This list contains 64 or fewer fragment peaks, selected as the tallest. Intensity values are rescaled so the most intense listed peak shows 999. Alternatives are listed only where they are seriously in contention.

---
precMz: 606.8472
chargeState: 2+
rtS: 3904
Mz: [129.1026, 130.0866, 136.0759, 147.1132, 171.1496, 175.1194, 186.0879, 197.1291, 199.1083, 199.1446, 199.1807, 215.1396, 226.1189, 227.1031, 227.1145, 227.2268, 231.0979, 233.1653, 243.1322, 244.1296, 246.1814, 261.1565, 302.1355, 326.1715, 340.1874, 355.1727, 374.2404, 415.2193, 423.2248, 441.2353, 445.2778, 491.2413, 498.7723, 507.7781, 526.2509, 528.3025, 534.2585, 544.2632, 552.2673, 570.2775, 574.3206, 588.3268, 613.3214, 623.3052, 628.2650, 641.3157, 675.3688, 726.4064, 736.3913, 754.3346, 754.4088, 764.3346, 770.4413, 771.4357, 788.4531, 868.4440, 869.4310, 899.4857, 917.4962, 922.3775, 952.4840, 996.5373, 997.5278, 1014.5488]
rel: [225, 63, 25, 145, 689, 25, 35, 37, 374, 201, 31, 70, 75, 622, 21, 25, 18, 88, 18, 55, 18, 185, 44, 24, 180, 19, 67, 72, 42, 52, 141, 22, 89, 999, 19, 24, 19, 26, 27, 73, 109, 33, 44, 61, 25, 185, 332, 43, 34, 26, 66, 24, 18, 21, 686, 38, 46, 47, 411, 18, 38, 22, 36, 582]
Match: VVPELTEALNK (99%)
Mods: none | Share of listed intensity explained: 87% | Cleavages seen: 9 of 10 | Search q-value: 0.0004 | Species: Danio rerio | Neutral mass: 1211.680 Da | Residues the ladder does not order: none
Matched peaks: y(1)-H2O at 129.1026 | y(1)-NH3 at 130.0866 | y(1) at 147.1132 | a(2) at 171.1496 | VP internal at 197.1291 | PE-CO internal at 199.1083 | b(2) at 199.1446 | LT internal at 215.1396 | PE internal at 227.1031 | TE internal at 231.0979 | EL internal at 243.1322 | y(2)-NH3 at 244.1296 | y(2) at 261.1565 | TEA internal at 302.1355 | VPE internal at 326.1715 | PEL internal at 340.1874 | y(3) at 374.2404 | LTEA internal at 415.2193 | PELT internal at 441.2353 | y(4) at 445.2778 | y(9)-H2O++ at 498.7723 | y(9)++ at 507.7781 | PELTE internal at 570.2775 | y(5) at 574.3206 | PELTEA internal at 641.3157 | y(6) at 675.3688 | y(7)-H2O at 770.4413 | y(7) at 788.4531 | y(8)-H2O at 899.4857 | y(8) at 917.4962 | y(9)-H2O at 996.5373 | y(9)-NH3 at 997.5278 | y(9) at 1014.5488

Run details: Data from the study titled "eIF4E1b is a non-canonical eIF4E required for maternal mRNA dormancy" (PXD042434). The sample is from Danio rerio. The study asks how the germline-specific cap-binding protein eIF4E1b stores and represses maternal mRNAs in zebrafish. Interaction partners were identified by anti-GFP immunoprecipitation with mass spectrometry from oocytes and embryos expressing GFP-tagged eIF4E1b or eIF4E1c, with wild-type lysates as bead controls. TMT proteomics of embryo stages and proteomics of mutant gonads were also performed. The proteins were cleaved with trypsin. How were the ions fragmented? By HCD.